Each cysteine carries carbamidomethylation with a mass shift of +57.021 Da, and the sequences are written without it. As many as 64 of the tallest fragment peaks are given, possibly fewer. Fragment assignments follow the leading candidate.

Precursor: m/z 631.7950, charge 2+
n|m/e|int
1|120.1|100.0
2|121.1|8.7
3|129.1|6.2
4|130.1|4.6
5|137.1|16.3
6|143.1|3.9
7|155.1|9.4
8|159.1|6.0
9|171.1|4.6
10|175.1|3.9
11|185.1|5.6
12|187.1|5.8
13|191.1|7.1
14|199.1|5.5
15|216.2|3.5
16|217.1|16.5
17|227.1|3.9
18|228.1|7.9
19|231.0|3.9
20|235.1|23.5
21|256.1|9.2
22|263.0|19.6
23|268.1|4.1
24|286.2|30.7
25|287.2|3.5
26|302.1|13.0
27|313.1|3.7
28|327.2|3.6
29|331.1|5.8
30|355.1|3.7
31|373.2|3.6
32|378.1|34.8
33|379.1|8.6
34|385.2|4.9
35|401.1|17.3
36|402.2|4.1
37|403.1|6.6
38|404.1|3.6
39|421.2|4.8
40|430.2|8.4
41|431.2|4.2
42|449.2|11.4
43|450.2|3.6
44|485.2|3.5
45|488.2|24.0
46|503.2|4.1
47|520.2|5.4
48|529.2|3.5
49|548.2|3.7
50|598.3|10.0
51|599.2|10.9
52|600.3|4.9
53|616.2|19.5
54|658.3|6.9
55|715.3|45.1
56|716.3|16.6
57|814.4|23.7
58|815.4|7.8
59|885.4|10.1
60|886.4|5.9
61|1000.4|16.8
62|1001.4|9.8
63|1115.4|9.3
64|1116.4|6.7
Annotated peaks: 155.1 y(1) +K(+8) | 286.2 y(2) +M | 401.1 y(3) +D | 488.2 y(4) +S | 616.2 y(5) +Q | 715.3 y(6) +V | 814.4 y(7) +V | 885.4 y(8) +A | 1000.4 y(9) +D | 1115.4 y(10) +D | 263.0 b(2) +FD | 378.1 b(3) +D | 449.2 b(4) +A | 548.2 b(5) +V | 137.1 y(1)-H2O | 268.1 y(2)-H2O | 598.3 y(5)-H2O | 599.2 y(5)-NH3 | 235.1 a(2) | 421.2 a(4) | 520.2 a(5) | 379.1 b(3) isotope | 402.2 y(3) isotope | 450.2 b(4) isotope | 600.3 y(5)-NH3 isotope | 716.3 y(6) isotope | 815.4 y(7) isotope | 886.4 y(8) isotope | 1001.4 y(9) isotope | 1116.4 y(10) isotope
Rank 1: FDDAVVQSDMK(+8) 99%
Molecular formula: C47[13C]6H83N11[15N]2O20S
Precursor mass error: +1.1 ppm
Share of listed intensity explained: 59%
Taxon: Homo sapiens

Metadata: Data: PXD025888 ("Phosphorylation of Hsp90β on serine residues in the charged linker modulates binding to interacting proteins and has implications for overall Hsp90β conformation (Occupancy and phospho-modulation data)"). Derived from Homo sapiens. The measurements were made on Orbitrap Fusion. The fragment scans are low resolution (about ±0.5 m/z).